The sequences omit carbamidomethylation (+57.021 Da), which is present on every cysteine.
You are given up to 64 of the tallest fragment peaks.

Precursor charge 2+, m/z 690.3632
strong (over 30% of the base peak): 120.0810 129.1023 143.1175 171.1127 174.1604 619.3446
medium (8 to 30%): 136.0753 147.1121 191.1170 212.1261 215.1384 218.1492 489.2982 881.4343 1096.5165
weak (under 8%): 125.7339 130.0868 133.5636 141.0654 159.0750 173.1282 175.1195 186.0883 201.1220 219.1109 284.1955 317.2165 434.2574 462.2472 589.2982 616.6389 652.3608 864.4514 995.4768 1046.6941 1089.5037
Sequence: AVLTNNDYTAVAK (secure, 99%)
Modifications: none; Mass error: +1.9 ppm; Matched intensity: 61%; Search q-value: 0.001; Measured neutral mass: 1378.712 Da; Residues whose order the peaks leave open: A1-V2, N6-D7, T9-A10
Annotated peaks: {"129.10": "y1-H2O", "130.09": "y1-NH3", "136.08": "imm. Y", "143.12": "a2", "147.11": "y1", "171.11": "b2", "201.12": "y2-NH3", "215.14": "internal LT", "218.15": "y2", "284.20": "b3", "317.22": "y3", "489.30": "y5", "652.36": "y6", "881.43": "y8", "995.48": "y9", "1096.52": "y10"}

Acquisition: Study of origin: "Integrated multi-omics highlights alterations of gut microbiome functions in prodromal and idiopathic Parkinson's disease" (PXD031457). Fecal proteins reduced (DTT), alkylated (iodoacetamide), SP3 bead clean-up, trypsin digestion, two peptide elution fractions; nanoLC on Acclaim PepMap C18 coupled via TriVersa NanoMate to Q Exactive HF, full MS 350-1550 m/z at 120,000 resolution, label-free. Sample conditions: organism: human gut metagenome; material: feces. The sample was digested using trypsin. Recorded on Q Exactive HF.